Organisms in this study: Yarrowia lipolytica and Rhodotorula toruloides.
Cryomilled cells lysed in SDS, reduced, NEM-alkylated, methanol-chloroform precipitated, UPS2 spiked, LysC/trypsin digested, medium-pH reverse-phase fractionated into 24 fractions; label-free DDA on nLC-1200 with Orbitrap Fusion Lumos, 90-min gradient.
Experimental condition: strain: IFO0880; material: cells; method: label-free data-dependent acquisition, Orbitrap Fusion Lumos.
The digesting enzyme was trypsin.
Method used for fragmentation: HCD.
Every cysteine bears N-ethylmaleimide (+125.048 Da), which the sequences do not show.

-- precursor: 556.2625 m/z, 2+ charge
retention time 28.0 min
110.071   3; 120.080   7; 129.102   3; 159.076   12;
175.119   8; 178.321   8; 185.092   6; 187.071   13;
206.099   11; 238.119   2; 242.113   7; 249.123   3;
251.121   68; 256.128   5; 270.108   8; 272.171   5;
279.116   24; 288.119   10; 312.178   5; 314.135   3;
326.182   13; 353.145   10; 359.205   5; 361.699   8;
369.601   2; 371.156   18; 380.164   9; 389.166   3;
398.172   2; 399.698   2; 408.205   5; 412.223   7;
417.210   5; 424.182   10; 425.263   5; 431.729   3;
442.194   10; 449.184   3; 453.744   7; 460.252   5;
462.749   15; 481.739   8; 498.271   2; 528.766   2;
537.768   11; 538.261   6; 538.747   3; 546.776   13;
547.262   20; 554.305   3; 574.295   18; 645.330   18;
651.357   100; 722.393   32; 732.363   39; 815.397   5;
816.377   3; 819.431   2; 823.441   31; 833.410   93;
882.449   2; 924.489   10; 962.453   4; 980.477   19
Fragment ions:
175.119 y1 +R
272.171 y2 +P
359.205 y3 +S
460.252 y4 +T
574.295 y5 +N
645.330 y6 +A
732.363 y7 +S
833.410 y8 +T
417.210 y8++
980.477 y9 +F
279.116 b2 +MF
380.164 b3 +T
815.397 y8-H2O
816.377 y8-NH3
408.205 y8-H2O++
481.739 y9-H2O++
449.184 b4-H2O
251.121 a2
547.262 p-H2O++
159.076 internal SA
185.092 internal SP
249.123 internal FT
120.080 Imm-F
Proposed peptides:
#1 MFTSANTSPR [99%]
PTMs: none; Calculated mass: 1110.5128 Da; Error: -2.1 ppm; Matched intensity: 48%; Measured neutral mass: 1110.510 Da; Stretches of unproven order: none